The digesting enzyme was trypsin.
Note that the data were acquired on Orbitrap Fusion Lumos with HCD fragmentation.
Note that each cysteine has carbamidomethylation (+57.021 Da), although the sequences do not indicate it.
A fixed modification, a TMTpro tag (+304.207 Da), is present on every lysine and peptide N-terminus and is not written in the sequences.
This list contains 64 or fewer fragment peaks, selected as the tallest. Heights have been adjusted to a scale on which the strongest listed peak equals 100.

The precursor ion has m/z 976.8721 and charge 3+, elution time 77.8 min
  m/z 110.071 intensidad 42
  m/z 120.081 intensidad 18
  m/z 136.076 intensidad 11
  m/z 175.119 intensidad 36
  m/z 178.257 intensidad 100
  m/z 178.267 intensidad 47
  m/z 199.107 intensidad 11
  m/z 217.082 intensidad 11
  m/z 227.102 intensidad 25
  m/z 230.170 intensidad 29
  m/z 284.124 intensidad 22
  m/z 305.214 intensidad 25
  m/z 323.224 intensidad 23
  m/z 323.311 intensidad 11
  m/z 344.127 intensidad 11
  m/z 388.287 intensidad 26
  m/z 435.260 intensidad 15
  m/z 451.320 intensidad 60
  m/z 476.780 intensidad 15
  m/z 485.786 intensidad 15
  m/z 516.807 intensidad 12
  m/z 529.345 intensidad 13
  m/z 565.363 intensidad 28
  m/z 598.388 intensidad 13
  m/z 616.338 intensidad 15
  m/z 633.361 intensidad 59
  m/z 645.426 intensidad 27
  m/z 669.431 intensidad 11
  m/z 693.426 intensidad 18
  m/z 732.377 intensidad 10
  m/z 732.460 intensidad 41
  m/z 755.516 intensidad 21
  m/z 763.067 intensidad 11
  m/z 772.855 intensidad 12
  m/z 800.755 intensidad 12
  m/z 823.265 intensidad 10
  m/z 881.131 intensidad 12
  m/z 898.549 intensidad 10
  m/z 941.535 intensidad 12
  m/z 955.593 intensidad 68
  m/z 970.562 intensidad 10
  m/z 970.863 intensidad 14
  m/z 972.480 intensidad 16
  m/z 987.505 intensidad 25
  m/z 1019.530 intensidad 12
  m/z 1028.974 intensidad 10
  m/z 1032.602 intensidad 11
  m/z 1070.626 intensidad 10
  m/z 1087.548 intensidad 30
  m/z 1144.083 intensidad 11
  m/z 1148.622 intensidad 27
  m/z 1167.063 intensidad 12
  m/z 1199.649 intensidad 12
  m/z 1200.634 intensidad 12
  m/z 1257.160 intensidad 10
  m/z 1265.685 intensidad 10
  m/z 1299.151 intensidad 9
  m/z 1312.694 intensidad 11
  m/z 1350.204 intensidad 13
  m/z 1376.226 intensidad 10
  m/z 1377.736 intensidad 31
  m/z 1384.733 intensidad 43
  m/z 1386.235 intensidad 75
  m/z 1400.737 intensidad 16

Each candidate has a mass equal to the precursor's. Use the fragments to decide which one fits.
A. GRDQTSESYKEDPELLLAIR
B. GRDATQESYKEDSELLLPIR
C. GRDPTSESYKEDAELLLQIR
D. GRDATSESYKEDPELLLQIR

C - GRDPTSESYKEDAELLLQIR.

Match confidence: 0.99
Peak assignments: 175.119 [y1] | 529.345 [y4] | 755.516 [y6] | 955.593 [y8] | 1070.626 [y9] | 1199.649 [y10] | 941.535 [y13^2] | 1148.622 [y17^2] | 633.361 [b3] | 987.505 [b12^2] | 1087.548 [b14^2] | 1144.083 [b15^2] | 1200.634 [b16^2] | 1257.160 [b17^2] | 1377.736 [b19^2] | 616.338 [b3-17] | 1312.694 [b18-17^2] | 970.863 [p-18^3] | 136.076 [immonium Y] | 305.214 [tag ion]